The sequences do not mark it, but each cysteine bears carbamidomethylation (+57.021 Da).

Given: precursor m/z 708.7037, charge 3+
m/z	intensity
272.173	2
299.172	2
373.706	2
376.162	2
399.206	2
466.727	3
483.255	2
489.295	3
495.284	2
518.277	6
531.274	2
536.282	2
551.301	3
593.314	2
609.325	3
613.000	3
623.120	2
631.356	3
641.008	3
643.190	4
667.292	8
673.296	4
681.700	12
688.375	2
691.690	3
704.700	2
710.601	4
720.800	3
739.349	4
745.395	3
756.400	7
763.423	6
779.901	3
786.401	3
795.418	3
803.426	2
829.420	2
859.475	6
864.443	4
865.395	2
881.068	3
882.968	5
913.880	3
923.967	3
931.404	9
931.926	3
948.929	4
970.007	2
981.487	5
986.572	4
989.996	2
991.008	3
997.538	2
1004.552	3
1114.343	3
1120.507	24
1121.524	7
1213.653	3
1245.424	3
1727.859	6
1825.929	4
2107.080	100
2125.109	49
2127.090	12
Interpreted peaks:
* 667.292 = y5
* 1120.507 = y9
* 795.418 = y13^2+
* 1825.929 = y15 +VH
* 970.007 = y16^2+ +I
* 299.172 = b3 +QGI
* 763.423 = b7
* 786.401 = y13-18^2+
* 989.996 = y17-17^2+
* 518.277 = b5-17
* 631.356 = b6-17
* 745.395 = b7-18
* 859.475 = b8-17
* 986.572 = b9-18
* 1213.653 = b11-17
* 923.967 = b16-17^2+
Best hit: QGIVHLDLKPENIM[Oxidation]CVNK (0.90)
Modified residues: oxidation on M14
Source protein: Myosin light chain kinase, smooth muscle (MYLK, Q15746)
Residues: 1579-1596
Observed mass: 2123.089 Da
Order not shown by the fragments: Q1-G2, V4-H5, L6-D7, L8-K9, P10-I13, M14-K18

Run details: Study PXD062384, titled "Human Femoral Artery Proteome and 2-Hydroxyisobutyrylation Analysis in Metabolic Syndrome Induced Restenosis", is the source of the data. The material is from Homo sapiens. Proteins were cut into peptides with trypsin. Mass spectrometer: timsTOF Pro. Peaks come from MaxQuant's processed lists, in which most multiply charged fragments are given as 1+.